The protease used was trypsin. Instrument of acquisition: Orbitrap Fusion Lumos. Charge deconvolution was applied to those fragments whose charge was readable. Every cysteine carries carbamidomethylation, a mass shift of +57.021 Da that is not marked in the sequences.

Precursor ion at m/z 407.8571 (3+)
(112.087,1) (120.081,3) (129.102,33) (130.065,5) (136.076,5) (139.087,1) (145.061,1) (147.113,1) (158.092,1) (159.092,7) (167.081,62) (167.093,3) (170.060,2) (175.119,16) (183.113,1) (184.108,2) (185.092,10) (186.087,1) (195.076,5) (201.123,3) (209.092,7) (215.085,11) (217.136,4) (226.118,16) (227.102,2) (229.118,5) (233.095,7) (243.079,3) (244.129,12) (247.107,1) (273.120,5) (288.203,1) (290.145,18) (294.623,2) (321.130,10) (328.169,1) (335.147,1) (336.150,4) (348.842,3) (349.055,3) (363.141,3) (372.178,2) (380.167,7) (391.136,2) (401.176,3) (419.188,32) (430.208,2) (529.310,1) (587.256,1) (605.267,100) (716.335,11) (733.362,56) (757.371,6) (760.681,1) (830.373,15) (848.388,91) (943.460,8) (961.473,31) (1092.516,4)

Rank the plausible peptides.
EMIDKWEDR (confidence 0.99)

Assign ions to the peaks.
112.09  imm(R-NH3)
158.09  y1-NH3
159.09  imm(W)
175.12  y1
201.12  internal ID-CO
229.12  internal ID
233.10  a2
243.08  b2-H2O
244.13  internal DK
273.12  y2-NH3
290.15  y2
294.62  y4-NH3^2
401.18  y3-H2O
419.19  y3
430.21  internal DKW
587.26  y4-H2O
605.27  y4
716.34  y5-NH3
733.36  y5
830.37  y6-H2O
848.39  y6
943.46  y7-H2O
961.47  y7
1092.52  y8

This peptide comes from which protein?
Spectrin beta chain, non-erythrocytic 1 (SPTBN1, Q01082), residues 2001 to 2009.

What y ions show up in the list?
y1, y2, y3, y4, y5, y6, y7 and y8.

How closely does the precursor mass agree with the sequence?
Theoretical m/z 407.8571; mass error -0.1 ppm.